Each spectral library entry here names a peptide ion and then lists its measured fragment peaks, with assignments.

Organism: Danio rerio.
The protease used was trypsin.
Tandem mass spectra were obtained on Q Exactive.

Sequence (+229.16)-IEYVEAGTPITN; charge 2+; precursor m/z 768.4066
133.06:181 = y1;183.15:305;215.85:195;230.17:279 = intact tag;234.11:257 = y2
343.25:250 = b1;356.95:191;472.30:303 = b2;635.36:646 = b3;704.33:222
734.43:664 = b4;863.47:1000 = b5;991.52:260 = b7;1074.56:229 = b8-H2O;1354.11:227
Assignment confidence: 0.99